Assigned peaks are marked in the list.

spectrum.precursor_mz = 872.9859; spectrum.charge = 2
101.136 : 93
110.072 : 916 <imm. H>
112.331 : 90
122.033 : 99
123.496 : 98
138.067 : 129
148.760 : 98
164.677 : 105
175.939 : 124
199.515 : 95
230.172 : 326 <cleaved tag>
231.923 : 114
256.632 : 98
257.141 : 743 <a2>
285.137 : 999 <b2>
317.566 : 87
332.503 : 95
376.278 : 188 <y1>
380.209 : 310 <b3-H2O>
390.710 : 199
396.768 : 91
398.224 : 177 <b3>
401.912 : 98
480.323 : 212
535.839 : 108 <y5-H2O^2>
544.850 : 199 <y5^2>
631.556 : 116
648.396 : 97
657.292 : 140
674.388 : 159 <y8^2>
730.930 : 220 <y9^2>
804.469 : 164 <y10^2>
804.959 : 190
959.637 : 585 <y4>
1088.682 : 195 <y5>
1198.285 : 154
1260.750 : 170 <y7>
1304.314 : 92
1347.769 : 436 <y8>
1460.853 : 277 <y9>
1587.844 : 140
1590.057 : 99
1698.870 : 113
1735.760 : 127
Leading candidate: HFISGDEPK[TMT6plex]EK[TMT6plex]
Assignment confidence: 99%
Monoisotopic mass: 1743.9561 Da | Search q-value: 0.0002 | Protein: 2',3'-cyclic-nucleotide 3'-phosphodiesterase (Cnp, P16330) | Species: Mus musculus | Observed mass: 1743.957 Da | Order taken from the database: G5-D6, P8-E10

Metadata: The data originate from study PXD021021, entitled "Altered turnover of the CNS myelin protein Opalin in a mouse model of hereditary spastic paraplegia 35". This sample is of Mus musculus origin. Conditions of this sample: material: brain myelin; mixed conditions: wild type and FA2H knockout at 6, 13 and 17 months. The digesting enzyme was trypsin. Instrument = LTQ Orbitrap Velos. Charge deconvolution was applied to those fragments whose charge was readable.